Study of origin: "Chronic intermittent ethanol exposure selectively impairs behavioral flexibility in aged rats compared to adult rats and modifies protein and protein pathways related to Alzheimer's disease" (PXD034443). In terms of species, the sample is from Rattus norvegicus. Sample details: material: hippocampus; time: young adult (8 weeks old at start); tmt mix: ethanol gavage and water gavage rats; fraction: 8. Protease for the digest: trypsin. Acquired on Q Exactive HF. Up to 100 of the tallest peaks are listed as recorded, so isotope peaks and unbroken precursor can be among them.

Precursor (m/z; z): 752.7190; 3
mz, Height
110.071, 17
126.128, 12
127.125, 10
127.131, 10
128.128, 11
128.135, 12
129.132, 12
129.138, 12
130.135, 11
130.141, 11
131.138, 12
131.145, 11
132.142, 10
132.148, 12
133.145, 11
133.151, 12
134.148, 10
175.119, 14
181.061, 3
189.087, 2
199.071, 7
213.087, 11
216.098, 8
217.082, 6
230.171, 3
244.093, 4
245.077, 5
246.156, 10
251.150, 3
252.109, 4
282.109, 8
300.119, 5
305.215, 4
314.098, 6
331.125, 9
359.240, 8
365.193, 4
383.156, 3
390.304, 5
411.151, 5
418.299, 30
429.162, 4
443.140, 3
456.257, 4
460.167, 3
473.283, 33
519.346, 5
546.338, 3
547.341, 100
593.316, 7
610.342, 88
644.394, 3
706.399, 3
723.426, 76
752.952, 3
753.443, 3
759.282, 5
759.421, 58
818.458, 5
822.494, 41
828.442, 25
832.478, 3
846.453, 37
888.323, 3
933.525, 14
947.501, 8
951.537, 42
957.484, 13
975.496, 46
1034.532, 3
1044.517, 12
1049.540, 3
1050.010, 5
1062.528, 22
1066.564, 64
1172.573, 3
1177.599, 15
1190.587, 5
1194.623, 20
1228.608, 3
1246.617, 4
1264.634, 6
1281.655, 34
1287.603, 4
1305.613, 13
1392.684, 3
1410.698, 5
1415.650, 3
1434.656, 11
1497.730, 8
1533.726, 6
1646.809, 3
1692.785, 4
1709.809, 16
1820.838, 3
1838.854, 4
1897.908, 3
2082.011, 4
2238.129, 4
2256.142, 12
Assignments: 175.119 y1, 246.156 y2, 359.240 y3, 473.283 y4, 610.342 y5, 723.426 y6, 822.494 y7, 951.537 y8, 1066.564 y9, 1194.623 y10, 1281.655 y11, 1410.698 y12, 1497.730 y13, 1709.809 y15, 1838.854 y16, 418.299 b1, 547.341 b2, 644.394 b3, 759.421 b4, 846.453 b5, 975.496 b6, 1062.528 b7, 1190.587 b8, 1305.613 b9, 1434.656 b10, 1533.726 b11, 1646.809 b12, 1897.908 b14, 456.257 y4-NH3, 593.316 y5-NH3, 706.399 y6-NH3, 933.525 y8-H2O, 1049.540 y9-NH3, 1177.599 y10-NH3, 1264.634 y11-NH3, 1392.684 y12-H2O, 1692.785 y15-NH3, 1820.838 y16-H2O, 828.442 b5-H2O, 957.484 b6-H2O, 1044.517 b7-H2O, 1172.573 b8-H2O, 1287.603 b9-H2O, 390.304 a1, 519.346 a2, 818.458 a5, 947.501 a6, 1034.532 a7, 2256.142 precursor, 189.087 internal SE-CO, 199.071 internal SE-H2O, 213.087 internal PD, 216.098 internal SQ, 217.082 internal SE, 244.093 internal QD, 245.077 internal DE, 251.150 internal IH, 252.109 internal HN, 282.109 internal PDS-H2O, 300.119 internal PDS, 331.125 internal SQD, 365.193 internal IHN, 429.162 internal EPDS, 460.167 internal ESQD, 110.071 Imm-H, 305.215 intact tag, 126.128 reporter ion, 127.125 reporter ion, 127.131 reporter ion, 128.128 reporter ion, 128.135 reporter ion, 129.132 reporter ion, 129.138 reporter ion, 130.135 reporter ion, 130.141 reporter ion, 131.138 reporter ion, 131.145 reporter ion, 132.142 reporter ion, 132.148 reporter ion, 133.145 reporter ion, 133.151 reporter ion, 134.148 reporter ion
Ranking:
1. (+304.21)-IEPDSESQDEVIHNIAR - very high, 99%
PTMs: a TMTpro tag on the N-terminus
Molecular formula: C89[13C]7H155N25[15N]2O35
Matched intensity: 95%
Taxon: Rattus norvegicus